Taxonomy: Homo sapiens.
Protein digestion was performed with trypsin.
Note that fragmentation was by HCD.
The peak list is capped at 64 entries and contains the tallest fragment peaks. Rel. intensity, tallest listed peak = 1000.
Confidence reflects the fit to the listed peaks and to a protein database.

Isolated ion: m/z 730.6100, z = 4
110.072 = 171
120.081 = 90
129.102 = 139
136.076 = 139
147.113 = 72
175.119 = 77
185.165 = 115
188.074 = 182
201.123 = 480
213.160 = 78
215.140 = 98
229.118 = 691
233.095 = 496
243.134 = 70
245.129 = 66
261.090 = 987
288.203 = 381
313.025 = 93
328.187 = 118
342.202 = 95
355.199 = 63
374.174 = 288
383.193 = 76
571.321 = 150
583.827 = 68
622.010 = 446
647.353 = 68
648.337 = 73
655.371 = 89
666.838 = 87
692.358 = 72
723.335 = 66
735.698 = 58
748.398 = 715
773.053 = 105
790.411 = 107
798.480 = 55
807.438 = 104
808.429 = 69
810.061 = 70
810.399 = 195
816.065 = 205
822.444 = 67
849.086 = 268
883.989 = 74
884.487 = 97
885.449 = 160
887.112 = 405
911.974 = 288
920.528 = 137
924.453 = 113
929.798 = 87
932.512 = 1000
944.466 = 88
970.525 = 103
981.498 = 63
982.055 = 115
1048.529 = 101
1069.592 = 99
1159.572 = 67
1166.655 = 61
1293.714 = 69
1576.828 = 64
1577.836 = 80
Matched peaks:
175.12  y1 +R
748.40  y6
885.45  y7 +H
1048.53  y8 +Y
666.84  y11^2 +GVQ
911.97  y15^2
773.05  y19^3
816.07  y20^3 +E
849.09  y21^3 +V
929.80  y23^3 +EI
261.09  b2 +ME
374.17  b3 +I
233.10  a2
342.20  int. EIV
647.35  int. PFFVGV
110.07  imm. H
120.08  imm. F
136.08  imm. Y
Leading candidate: MEIVELEDHPFFVGVQYHPEFLSR picked at isotope +1 (90%)
PTMs: none
Intensity explained: 39%
Cleavages seen: 11 of 23
Protein match: CTP synthase 1 (CTPS1, P17812)
Organism: Homo sapiens
Observed mass: 2918.411 Da (M+1 peak)
Residues the ladder does not order: L6-H9, P10-V13, G14-Q16, P19-S23